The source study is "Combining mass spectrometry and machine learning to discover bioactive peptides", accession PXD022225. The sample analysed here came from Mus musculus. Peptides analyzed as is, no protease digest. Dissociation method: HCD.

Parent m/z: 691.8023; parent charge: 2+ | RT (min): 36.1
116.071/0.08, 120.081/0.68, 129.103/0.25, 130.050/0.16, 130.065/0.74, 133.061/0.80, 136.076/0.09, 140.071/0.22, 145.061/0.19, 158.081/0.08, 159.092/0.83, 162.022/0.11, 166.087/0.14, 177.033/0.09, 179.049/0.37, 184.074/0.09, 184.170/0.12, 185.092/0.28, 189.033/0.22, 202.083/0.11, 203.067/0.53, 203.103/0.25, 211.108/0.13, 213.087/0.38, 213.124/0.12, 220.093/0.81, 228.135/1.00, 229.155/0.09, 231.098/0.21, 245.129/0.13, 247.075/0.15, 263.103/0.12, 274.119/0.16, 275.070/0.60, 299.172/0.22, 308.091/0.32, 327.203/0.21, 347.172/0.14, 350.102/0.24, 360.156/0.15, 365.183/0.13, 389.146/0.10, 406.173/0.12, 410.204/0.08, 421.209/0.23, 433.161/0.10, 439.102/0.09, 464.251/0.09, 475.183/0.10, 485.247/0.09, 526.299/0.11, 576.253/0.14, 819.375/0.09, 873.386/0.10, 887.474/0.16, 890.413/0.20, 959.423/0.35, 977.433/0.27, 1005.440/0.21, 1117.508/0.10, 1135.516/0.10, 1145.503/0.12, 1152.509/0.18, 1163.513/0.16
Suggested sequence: ETFDAREQWSN (prob. 99%)
Mods: none; Molecular formula: C59H83N17O22; Calculated monoisotopic mass: 1381.5899 Da; Bond coverage: 7 of 10; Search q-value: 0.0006; Source protein: Cathepsin B (Ctsb, P10605); Position in protein: 82-92; Taxon: Mus musculus; Precursor neutral mass: 1381.590 Da
Peak assignments: {"120.081": "F immonium", "133.061": "y(1)", "159.092": "W immonium", "202.083": "y(2)-H2O", "203.067": "y(2)-NH3", "203.103": "a(2)", "213.087": "b(2)-H2O", "220.093": "y(2)", "231.098": "b(2)", "263.103": "FD internal", "274.119": "WS internal", "360.156": "b(3)-H2O", "389.146": "y(3)-NH3", "406.173": "y(3)", "475.183": "b(4)-H2O", "485.247": "AREQ internal", "819.375": "y(6)", "873.386": "y(7)-NH3", "890.413": "y(7)", "959.423": "b(8)-H2O", "977.433": "b(8)", "1005.440": "y(8)", "1135.516": "a(9)", "1145.503": "b(9)-H2O", "1152.509": "y(9)", "1163.513": "b(9)"}